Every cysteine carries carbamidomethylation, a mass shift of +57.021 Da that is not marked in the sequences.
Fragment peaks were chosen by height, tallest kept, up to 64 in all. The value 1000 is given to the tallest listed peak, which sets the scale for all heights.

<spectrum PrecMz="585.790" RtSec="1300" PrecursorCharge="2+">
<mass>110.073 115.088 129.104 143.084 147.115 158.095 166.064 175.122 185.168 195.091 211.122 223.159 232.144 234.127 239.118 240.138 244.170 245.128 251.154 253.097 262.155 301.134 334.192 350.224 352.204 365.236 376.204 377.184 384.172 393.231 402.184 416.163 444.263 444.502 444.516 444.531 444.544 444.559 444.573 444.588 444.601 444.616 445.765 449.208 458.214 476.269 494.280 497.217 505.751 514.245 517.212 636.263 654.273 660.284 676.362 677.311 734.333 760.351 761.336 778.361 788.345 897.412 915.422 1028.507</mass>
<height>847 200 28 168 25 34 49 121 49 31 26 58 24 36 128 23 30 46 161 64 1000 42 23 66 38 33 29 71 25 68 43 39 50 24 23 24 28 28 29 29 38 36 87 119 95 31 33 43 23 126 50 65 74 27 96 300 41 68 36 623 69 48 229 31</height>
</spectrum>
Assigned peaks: 110.073 [imm(H)]; 115.088 [a1]; 143.084 [b1]; 158.095 [y1-NH3]; 175.122 [y1]; 211.122 [HT-CO internal]; 223.159 [LH-CO internal]; 239.118 [HT internal]; 245.128 [y2-NH3]; 251.154 [LH internal]; 253.097 [HD internal]; 262.155 [y2]; 301.134 [YH internal]; 334.192 [LHT-H2O internal]; 352.204 [LHT internal]; 365.236 [a3]; 377.184 [y3]; 384.172 [HTY-H2O internal]; 393.231 [b3]; 402.184 [HTY internal]; 416.163 [YHD internal]; 449.208 [y7-H2O²⁺]; 458.214 [y7²⁺]; 476.269 [b4-H2O]; 494.280 [b4]; 497.217 [y4-NH3]; 505.751 [y8-H2O²⁺]; 514.245 [y4]; 517.212 [TYHD internal]; 660.284 [y5-NH3]; 677.311 [y5]; 760.351 [y6-H2O]; 761.336 [y6-NH3]; 778.361 [y6]; 897.412 [y7-H2O]; 915.422 [y7]; 1028.507 [y8]
Suggested sequence: (+43.01)-VLHTYHDSR [very strong, 99%]
Matched intensity: 82% | Cleavages seen: 8 of 8 | Neutral mass: 1169.565 Da

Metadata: The sample comes from Homo sapiens. The digest was prepared with trypsin. Fragmentation was done with HCD.